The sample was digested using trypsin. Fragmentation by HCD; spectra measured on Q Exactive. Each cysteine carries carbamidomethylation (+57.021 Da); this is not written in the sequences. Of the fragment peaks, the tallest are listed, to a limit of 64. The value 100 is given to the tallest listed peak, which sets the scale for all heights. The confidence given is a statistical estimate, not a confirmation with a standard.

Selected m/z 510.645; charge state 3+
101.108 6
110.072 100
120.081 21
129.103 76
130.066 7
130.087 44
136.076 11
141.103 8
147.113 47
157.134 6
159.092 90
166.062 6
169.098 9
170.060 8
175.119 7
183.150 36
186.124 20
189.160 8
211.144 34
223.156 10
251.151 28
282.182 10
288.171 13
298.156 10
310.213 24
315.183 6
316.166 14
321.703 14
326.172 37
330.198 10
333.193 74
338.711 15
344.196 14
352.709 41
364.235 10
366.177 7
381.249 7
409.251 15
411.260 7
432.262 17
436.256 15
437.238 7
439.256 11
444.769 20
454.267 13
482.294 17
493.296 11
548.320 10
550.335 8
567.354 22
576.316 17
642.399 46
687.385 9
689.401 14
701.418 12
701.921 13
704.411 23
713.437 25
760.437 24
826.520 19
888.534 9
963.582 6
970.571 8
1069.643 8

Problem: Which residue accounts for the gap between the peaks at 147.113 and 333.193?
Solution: The residue mass of tryptophan (W) is 186.079, which matches the gap of 186.080.

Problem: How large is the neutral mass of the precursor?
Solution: Applying (m/z − 1.00728) × 3 yields 1528.913 Da.

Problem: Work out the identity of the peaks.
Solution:
y1: 147.11
y2: 333.19
y3: 432.26
y5: 642.40
y5++: 321.70
y6: 713.44
y7: 826.52
y8: 963.58
y8++: 482.29
y12++: 701.42
b4: 454.27
b5: 567.35
b6: 704.41
b6++: 352.71
b7++: 409.25
b8: 888.53
b8++: 444.77
b9++: 493.30
y1-H2O: 129.10
y1-NH3: 130.09
y2-H2O: 315.18
y2-NH3: 316.17
b4-H2O: 436.26
b4-NH3: 437.24
b6-NH3: 687.39
b6-NH3++: 344.20
a1: 101.11
int AP-CO: 141.10
int AP: 169.10
int PL-CO: 183.15
int PL: 211.14
int LH-CO: 223.16
int LH: 251.15
int LAP: 282.18
int PLV: 310.21
int PLD: 326.17
int LHL: 364.24
int DLH: 366.18
int APLV: 381.25
int PLDL: 439.26
int PLDLH: 576.32
int PLDLHL: 689.40
H immonium: 110.07
W immonium: 159.09
y12++ 13C: 701.92

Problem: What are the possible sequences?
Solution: KPLDLHLAPLVWK (0.99)

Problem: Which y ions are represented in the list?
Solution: y1, y2, y3, y5, y6, y7, y8 and y12.